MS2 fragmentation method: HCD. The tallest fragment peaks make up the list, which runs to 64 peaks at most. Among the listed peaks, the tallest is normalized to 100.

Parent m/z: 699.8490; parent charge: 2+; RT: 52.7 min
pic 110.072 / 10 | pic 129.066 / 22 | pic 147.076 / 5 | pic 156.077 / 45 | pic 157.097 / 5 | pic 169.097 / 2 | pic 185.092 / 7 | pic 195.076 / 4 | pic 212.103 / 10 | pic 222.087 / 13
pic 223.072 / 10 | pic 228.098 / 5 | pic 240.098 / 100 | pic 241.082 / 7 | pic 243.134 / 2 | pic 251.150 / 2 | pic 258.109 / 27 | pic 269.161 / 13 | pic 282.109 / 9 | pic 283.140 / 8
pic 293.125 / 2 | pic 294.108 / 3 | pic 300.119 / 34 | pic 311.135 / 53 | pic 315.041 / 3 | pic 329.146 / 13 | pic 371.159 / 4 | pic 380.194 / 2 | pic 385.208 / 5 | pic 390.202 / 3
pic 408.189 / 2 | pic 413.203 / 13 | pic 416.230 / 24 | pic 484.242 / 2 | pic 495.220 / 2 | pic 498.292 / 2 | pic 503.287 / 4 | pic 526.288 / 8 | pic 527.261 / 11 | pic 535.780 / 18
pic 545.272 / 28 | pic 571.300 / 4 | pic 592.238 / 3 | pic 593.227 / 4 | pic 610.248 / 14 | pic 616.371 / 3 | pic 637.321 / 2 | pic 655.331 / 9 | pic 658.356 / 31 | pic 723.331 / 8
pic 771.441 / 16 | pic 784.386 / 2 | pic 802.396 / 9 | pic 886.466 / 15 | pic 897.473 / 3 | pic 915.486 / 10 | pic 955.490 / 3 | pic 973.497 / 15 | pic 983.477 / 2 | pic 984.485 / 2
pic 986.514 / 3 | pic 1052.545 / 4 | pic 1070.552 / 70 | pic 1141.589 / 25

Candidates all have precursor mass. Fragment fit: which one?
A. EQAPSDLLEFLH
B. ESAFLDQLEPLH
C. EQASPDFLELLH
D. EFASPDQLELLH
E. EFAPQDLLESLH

EQAPSDLLEFLH, listed as A. Totals of matched b and y ions: 15 for A, 2 for B, 10 for C, 2 for D and 2 for E.

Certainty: 0.99
Labelled peaks:
240.098  b2-H2O
1070.552  y9
311.135  b3-H2O
156.077  y1
300.119  internal PSD
658.356  y5
545.272  y4
258.109  b2
1141.589  y10
416.230  y3
535.780  y9++
771.441  y6
886.466  y7
973.497  y8
610.248  b6-H2O
329.146  b3
269.161  y2
413.203  internal PSDL
527.261  y4-H2O
110.072  imm H
655.331  internal PSDLLE
282.109  internal PSD-H2O
526.288  internal PSDLL
723.331  b7-H2O
241.082  b2-NH3
185.092  internal PS
157.097  internal PS-CO
571.300  y10++
1052.545  y9-H2O
371.159  internal APSD
503.287  internal LLEF
390.202  internal LEF
955.490  y8-H2O
243.134  internal LE
169.097  internal AP
984.485  b9 iso1
495.220  b5-H2O
983.477  b9
251.150  y2-H2O
408.189  b4-H2O